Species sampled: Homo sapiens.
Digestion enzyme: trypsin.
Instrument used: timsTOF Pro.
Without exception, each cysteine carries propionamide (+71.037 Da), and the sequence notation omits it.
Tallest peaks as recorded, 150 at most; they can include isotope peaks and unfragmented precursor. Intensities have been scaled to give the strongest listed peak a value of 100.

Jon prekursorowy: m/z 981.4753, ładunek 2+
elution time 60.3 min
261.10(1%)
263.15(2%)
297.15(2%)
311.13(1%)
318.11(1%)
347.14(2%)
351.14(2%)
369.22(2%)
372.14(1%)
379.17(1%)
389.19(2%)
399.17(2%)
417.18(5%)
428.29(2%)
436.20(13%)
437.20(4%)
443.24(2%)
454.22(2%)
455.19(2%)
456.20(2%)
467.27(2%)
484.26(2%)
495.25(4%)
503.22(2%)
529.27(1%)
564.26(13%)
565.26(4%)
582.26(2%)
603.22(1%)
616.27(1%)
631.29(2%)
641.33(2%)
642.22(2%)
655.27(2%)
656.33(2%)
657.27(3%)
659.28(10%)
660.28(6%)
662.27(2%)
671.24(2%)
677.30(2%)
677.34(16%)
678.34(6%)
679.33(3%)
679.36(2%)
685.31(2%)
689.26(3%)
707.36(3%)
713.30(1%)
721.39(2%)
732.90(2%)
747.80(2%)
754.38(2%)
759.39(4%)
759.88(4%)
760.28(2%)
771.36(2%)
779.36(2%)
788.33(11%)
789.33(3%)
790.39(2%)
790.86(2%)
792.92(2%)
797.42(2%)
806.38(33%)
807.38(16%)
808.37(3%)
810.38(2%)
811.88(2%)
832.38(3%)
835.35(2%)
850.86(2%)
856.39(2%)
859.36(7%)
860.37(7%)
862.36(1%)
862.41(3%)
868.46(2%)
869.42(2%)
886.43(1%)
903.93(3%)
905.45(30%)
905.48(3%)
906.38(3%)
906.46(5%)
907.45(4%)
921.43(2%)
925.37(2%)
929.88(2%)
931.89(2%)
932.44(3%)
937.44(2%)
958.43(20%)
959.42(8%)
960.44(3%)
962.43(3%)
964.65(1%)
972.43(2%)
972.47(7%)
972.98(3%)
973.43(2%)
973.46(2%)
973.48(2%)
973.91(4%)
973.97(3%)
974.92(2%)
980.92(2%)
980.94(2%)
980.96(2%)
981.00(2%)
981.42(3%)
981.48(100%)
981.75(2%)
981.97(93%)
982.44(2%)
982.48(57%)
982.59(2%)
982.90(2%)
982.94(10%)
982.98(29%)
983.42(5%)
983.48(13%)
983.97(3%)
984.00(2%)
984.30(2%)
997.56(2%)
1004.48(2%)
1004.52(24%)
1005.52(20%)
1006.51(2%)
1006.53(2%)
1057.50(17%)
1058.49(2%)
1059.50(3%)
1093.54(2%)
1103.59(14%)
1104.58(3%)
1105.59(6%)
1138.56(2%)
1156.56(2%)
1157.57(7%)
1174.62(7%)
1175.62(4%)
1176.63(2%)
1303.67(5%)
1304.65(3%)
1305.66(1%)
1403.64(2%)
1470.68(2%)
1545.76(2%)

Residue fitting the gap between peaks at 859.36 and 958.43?
The gap equals 99.07 and corresponds to valine (V), which has a residue mass of 99.07.

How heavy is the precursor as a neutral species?
From (m/z − 1.00728) × 2 we get 1960.936 Da.

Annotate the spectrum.
y3 436.20; y4 564.26; y5 677.34; y6 806.38; y7 905.45; y8 1004.52; y9 1103.59; y10 1174.62; y11 1303.67; y14 1545.76; b4 417.18; b7 659.28; b8 788.33; b9 859.36; b10 958.43; b11 1057.50; b12 1156.56; y12-H2O++ 707.36; b4-H2O 399.17; b12-H2O 1138.56; a7 631.29; precursor-H2O++ 972.47; precursor++ 981.48; int. GME 318.11; int. LQCS 503.22; y3 iso1 437.20; y4 iso1 565.26; b7 iso1 660.28; y5 iso1 678.34; b8 iso1 789.33; y6 iso1 807.38; y7 iso1 906.46; precursor-H2O++ iso1 972.98; precursor-H2O++ iso2 973.48; precursor++ iso1 981.97; precursor++ iso2 982.48; y8 iso1 1005.52; y8 iso2 1006.51; b11 iso1 1058.49; y10 iso1 1175.62; y10 iso2 1176.63

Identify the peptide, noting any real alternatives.
VGMEGGQEAVVVELQCSR
Confidence: 0.99

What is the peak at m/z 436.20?
mz=436.20; ion=y3; description=the last 3 residues (CSR), charge 1+

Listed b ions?
b4, b7, b8, b9, b10, b11 and b12.